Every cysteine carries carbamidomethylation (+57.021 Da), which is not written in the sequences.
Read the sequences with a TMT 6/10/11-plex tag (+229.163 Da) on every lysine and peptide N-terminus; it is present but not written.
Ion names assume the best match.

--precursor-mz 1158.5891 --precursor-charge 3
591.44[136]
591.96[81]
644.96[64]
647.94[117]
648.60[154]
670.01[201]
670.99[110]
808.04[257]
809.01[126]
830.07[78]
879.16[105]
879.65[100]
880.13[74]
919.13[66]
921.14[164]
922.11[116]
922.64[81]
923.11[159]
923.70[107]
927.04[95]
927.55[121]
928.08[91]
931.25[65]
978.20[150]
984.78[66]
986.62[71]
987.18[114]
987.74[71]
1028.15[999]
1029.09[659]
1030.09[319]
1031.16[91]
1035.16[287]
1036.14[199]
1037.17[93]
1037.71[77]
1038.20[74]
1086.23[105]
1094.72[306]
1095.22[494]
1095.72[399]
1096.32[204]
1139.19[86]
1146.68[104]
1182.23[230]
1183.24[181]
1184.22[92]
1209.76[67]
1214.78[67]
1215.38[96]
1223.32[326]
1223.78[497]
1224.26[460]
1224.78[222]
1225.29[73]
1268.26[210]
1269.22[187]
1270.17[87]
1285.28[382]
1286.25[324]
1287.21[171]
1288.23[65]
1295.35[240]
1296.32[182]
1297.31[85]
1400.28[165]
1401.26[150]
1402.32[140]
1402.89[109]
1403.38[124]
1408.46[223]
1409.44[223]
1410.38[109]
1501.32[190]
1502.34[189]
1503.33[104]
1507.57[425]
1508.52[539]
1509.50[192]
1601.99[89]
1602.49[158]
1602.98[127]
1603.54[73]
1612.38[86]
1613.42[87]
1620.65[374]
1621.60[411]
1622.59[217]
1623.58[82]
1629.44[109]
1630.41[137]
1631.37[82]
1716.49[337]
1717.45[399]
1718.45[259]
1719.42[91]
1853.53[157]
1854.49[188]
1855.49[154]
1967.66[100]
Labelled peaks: y6 (670.01) | y7 (830.07) | y8 (931.25) | y9 (1028.15) | y11 (1285.28) | y12 (1400.28) | y13 (1501.32) | y14 (1629.44) | y15 (1716.49) | y16 (1853.53) | y16^2 (927.04) | b5 (644.96) | b6 (808.04) | b7 (921.14) | b8 (978.20) | b9 (1035.16) | b10 (1182.23) | b11 (1295.35) | b12 (1408.46) | b14 (1620.65) | b15^2 (879.16) | b16^2 (922.64) | b17^2 (986.62) | b18^2 (1037.71) | b19^2 (1095.22) | b21^2 (1223.78) | b24^2 (1402.89) | b28^2 (1601.99) | y10-H2O (1139.19) | y14-NH3 (1612.38) | b13 or b26^2 (1507.57) | y6+i (670.99) | b6+i (809.01) | b7+i (922.11) | y9+i (1029.09) | b9+i (1036.14) | b10+i (1183.24) | y11+i (1286.25) | b11+i (1296.32) | y12+i (1401.26) | b12+i (1409.44) | y13+i (1502.34) | y14-NH3+i (1613.42) | b14+i (1621.60) | y14+i (1630.41) | y15+i (1717.45) | y16+i (1854.49)
Plausible peptides: {"GFGPGYLGGFLLVLHSQTDQEPTCPLGMPR": 0.99}
Modifications: only the fixed ones
Molecular formula: C154[13C]4H242N39[15N]O44S2
Theoretical neutral mass: 3472.7475 Da
Cleavages seen: 19 of 29
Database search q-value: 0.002
From protein: Collagen alpha-4(IV) chain (COL4A4, P53420)
Organism: Homo sapiens
Observed mass: 3472.745 Da
Order not shown by the fragments: G1-G5, V13-L14, Q20-E21, P25-M28, P29-R30

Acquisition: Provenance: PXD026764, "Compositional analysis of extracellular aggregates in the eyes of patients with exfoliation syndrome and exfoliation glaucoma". Taxon: Homo sapiens. Experimental condition: material: lens capsule; fraction: 40% acetonitrile elution step. The proteins were cleaved with trypsin. The instrument in this experiment was Orbitrap Fusion; ions were fragmented by CID. Fragments were measured at unit resolution, so match them within 0.5 m/z.